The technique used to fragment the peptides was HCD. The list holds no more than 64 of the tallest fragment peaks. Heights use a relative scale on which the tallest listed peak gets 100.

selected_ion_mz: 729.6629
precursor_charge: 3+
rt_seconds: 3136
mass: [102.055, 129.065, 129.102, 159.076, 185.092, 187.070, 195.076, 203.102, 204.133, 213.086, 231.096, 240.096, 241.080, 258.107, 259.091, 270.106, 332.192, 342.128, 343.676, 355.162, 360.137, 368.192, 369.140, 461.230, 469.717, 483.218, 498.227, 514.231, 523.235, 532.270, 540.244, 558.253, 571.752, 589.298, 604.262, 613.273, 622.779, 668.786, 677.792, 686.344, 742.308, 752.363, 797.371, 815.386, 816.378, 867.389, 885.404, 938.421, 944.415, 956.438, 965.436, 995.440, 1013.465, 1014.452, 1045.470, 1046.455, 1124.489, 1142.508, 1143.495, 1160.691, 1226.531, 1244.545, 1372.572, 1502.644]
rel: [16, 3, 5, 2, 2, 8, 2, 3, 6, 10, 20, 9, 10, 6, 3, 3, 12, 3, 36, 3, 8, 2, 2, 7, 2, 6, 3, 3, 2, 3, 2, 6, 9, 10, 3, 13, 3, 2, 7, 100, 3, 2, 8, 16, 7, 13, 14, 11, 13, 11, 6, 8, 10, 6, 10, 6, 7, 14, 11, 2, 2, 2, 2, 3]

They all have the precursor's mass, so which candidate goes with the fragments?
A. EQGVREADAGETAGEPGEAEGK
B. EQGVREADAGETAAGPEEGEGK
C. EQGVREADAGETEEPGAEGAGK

Answer: C

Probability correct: 99%
Peak labels: y2 204.133 | y4 332.192 | y5 461.230 | y6 532.270 | y7 589.298 | y8 686.344 | y8²⁺ 343.676 | y9 815.386 | y10 944.415 | y11 1045.470 | y11²⁺ 523.235 | y20²⁺ 965.436 | b2 258.107 | b8 885.404 | b9 956.438 | b10 1013.465 | b11 1142.508 | b11²⁺ 571.752 | b13 1372.572 | y1-H2O 129.102 | y9-H2O 797.371 | y11-H2O²⁺ 514.231 | b2-H2O 240.096 | b2-NH3 241.080 | b7-H2O 752.363 | b8-H2O 867.389 | b9-H2O 938.421 | b9-H2O²⁺ 469.717 | b10-H2O 995.440 | b10-H2O²⁺ 498.227 | b11-H2O 1124.489 | b12-NH3 1226.531 | b12-H2O²⁺ 613.273 | b13-H2O²⁺ 677.792 | b14-H2O²⁺ 742.308 | a1 102.055 | AG internal 129.065 | AD-CO internal 159.076 | AD internal 187.070 | ET-CO internal 203.102 | ET-H2O internal 213.086 | ET internal 231.096 | EE internal 259.091 | ETE-H2O internal 342.128 | EPGA internal 355.162 | ETE internal 360.137 | PGAEGA internal 483.218